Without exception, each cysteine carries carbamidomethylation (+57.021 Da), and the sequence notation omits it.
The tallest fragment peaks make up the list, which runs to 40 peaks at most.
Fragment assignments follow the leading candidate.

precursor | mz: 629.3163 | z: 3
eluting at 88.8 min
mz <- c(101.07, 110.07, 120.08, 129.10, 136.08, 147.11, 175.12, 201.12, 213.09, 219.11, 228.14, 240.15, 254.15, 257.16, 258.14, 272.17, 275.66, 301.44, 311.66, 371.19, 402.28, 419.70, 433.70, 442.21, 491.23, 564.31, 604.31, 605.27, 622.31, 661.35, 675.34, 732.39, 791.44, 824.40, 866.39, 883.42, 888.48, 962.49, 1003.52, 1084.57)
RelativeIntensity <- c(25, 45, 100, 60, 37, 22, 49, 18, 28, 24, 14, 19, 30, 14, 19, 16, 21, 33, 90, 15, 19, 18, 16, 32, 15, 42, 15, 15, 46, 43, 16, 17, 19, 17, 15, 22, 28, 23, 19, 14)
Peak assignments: 147.11 (y(1)), 564.31 (y(5)), 791.44 (y(7)), 1003.52 (y(9)), 254.15 (b(4)^2+), 622.31 (b(5)), 311.66 (b(5)^2+), 883.42 (b(7)), 442.21 (b(7)^2+), 129.10 (y(1)-H2O), 257.16 (y(2)-H2O), 258.14 (y(2)-NH3), 675.34 (y(6)-NH3), 605.27 (b(5)-NH3), 866.39 (b(7)-NH3), 433.70 (b(7)-NH3^2+), 213.09 (int PD), 219.11 (int AF), 228.14 (int VQ), 101.07 (immonium Q), 110.07 (immonium H), 120.08 (immonium F)
Best hit: [+43.0058]-RLGHDFNPDVQAAFQK
P(correct): 0.25
Runners-up: something else 0.75
Neutral mass: 1884.927 Da

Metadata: Species sampled: Sus scrofa domesticus. enzyme=trypsin. Recorded with HCD fragmentation (instrument: Q Exactive HF).